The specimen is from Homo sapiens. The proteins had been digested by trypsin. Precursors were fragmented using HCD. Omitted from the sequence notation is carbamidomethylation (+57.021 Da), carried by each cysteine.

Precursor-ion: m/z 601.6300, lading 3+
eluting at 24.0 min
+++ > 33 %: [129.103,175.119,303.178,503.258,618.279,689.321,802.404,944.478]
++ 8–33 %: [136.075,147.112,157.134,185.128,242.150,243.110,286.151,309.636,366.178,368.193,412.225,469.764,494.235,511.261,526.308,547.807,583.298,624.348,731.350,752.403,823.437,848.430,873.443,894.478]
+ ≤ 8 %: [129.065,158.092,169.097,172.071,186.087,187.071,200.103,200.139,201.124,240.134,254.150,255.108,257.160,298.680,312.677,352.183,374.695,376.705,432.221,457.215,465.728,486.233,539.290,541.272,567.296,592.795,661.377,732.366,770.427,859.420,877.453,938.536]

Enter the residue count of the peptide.
Length: 16 residues.

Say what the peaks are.
689.321: y6; 618.279: y5; 503.258: y4; 802.404: y7; 303.178: y2; 175.119: y1; 944.478: y9; 873.443: y8; 286.151: y2-NH3; 157.134: internal AI-CO; 366.178: b6(2+); 309.636: b5(2+); 242.150: internal LQ; 731.350: b6; 185.128: internal AI; 158.092: y1-NH3; 486.233: y4-NH3; 465.728: b8(2+); 200.103: internal QA; 187.071: internal AD; 432.221: y3; 457.215: b8-NH3(2+); 201.124: internal SL

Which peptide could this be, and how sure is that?
- [+43.0058]-KQCASLQAAIADAEQR [0.99]

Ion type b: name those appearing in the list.
b5, b6 and b8.

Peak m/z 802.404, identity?
mz=802.404; ion=y7; description=the last 7 residues (IADAEQR), charge 1+

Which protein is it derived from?
Keratin, type II cytoskeletal 6C (KRT6C, P48668), residues 400 to 415.

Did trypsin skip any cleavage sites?
The missed-cleavage count is 1, with no cut after K1.